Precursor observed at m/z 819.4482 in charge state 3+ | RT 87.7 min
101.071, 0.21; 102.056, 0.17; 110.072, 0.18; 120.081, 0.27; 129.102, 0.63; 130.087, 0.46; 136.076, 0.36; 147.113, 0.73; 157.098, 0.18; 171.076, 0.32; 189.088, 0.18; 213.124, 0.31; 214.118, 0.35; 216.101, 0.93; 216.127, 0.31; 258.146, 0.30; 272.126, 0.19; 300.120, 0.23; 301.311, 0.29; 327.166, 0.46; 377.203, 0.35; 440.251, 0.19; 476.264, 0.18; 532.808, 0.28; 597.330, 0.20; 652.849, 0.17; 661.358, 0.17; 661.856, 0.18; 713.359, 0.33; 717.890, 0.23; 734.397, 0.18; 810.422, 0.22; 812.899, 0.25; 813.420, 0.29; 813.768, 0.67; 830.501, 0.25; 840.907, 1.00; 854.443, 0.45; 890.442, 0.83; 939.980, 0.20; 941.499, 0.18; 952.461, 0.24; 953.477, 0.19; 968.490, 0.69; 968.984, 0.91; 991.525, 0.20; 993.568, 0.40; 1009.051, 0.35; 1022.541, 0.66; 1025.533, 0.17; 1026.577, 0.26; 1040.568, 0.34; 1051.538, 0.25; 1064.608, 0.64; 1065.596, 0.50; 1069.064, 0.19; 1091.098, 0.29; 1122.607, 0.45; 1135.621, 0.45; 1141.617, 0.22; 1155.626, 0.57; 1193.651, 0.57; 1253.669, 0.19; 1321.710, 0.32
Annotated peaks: y1 +K 147.113, y3 +TE 377.203, y4 +V 476.264, y7 +VRV 830.501, y8 +Y 993.568, y9 +A 1064.608, y9^2 532.808, y10 +E 1193.651, y10^2 597.330, y11 +Q 1321.710, y11^2 661.358, y18^2 1009.051, y19^2 +L 1065.596, y20^2 +N 1122.607, b2 +(ac)-AV 213.124, b3 +N 327.166, b4 +L 440.251, b8 854.443, b10 +PA 1022.541, b11 +L 1135.621, b17^2 941.499, b19^2 +VV 1040.568, b20^2 +T 1091.098, b21^2 +E 1155.626, y1-18 129.102, y1-17 130.087, y2-18 258.146, y11-17^2 652.849, prec-17^3 813.768, internal-VN 214.118, imm Q 101.071, imm E 102.056, imm Y 136.076, y11^2+i 661.856
First choice: (ac)-AVNLSRNGPALQEAYVRVVTEK
Confidence: almost certain
Calculated mass: 2455.3183 Da
Mass error: +1.8 ppm
Matched intensity: 56%
Bond coverage: 15 of 21
Organism: Mus musculus
Precursor neutral mass: 2455.323 Da
Residues whose order the peaks leave open: A1-V2, S5-G8, P9-A10, V16-R17

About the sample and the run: Taxon: Mus musculus. Sample conditions: strain: C57BL/10J; extract: SDS lysate, MED FASP LysC and trypsin digest. Enzyme used for proteolysis: trypsin. Note that the data were acquired on Q Exactive HF with HCD fragmentation.